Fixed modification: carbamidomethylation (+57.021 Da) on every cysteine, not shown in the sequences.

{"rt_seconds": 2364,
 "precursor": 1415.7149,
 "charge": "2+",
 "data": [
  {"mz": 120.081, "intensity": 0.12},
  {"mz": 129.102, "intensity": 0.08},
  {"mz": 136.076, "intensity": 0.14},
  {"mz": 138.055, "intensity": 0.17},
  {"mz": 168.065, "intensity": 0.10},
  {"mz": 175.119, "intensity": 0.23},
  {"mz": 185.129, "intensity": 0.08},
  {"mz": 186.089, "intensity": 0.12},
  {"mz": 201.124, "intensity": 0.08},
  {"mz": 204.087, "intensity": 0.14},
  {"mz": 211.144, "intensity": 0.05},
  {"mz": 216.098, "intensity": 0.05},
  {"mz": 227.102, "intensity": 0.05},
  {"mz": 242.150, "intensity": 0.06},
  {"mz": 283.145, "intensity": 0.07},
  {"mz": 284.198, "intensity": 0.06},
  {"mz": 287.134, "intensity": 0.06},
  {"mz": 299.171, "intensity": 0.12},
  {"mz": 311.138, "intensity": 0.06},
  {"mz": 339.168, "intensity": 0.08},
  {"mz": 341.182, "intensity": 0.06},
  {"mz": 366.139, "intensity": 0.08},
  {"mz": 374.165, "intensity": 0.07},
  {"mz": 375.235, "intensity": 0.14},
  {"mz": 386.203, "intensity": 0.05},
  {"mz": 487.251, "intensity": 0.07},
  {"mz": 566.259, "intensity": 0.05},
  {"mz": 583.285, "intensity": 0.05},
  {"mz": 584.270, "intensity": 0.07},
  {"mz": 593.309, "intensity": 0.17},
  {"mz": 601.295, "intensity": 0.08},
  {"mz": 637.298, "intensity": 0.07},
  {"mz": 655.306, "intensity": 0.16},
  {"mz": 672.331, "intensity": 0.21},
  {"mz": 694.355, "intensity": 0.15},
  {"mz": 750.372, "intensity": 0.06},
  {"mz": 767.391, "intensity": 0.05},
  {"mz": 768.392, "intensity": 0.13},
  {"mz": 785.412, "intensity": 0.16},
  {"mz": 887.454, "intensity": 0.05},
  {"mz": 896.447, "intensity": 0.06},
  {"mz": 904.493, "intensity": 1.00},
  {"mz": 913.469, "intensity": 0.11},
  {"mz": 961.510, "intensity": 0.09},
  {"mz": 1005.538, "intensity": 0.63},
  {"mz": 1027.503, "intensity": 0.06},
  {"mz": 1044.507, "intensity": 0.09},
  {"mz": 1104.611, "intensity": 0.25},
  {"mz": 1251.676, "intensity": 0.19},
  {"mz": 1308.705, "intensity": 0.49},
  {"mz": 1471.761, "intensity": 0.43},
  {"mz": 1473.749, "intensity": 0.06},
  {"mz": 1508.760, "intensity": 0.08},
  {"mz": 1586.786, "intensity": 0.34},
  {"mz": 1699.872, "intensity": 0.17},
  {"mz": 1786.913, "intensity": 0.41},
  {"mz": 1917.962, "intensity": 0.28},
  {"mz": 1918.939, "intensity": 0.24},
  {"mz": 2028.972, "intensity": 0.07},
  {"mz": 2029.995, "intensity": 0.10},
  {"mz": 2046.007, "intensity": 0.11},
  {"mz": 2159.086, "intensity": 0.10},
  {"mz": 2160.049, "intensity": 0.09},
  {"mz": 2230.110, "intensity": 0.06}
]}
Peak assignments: 904.49 (y8); 1005.54 (y9); 1308.71 (y12); 1471.76 (y13); 1786.91 (y16); 1586.79 (y14); 1917.96 (y17); 1104.61 (y10); 175.12 (y1); 672.33 (b7); 1251.68 (y11); 593.31 (y5); 1699.87 (y15); 785.41 (b8); 655.31 (b7-NH3); 694.36 (y6); 375.24 (y3); 136.08 (Y immonium); 768.39 (b8-NH3); 186.09 (b2); 120.08 (F immonium); 299.17 (b3); 2046.01 (y18); 913.47 (b9); 2159.09 (y19); 1044.51 (b10); 185.13 (int(AL)); 601.30 (b6); 201.12 (int(LS)); 584.27 (b6-NH3); 374.17 (int(SSQA)); 2028.97 (y18-NH3); 287.13 (int(SQA)); 896.45 (b9-NH3); 242.15 (int(LQ)); 2230.11 (y20); 211.14 (int(PL)); 386.20 (b4); 216.10 (int(SQ)); 583.29 (b6-H2O)
Interpretation: ANLSSQALQMSLDYGFVTPLTSMSIR (99%)
Monoisotopic mass: 2829.4041 Da | Error: +3.9 ppm | Bonds covered: 20 of 25 | From protein: Inter-alpha-trypsin inhibitor heavy chain H1 (ITIH1, P19827) | Species: Homo sapiens

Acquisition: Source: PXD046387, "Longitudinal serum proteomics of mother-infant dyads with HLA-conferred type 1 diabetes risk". The sample was obtained from Homo sapiens. The sample: material: cord blood serum; clinical group: HLA-conferred type 1 diabetes risk; time: birth. Protease: trypsin. Data were collected with HCD fragmentation on Q Exactive HF.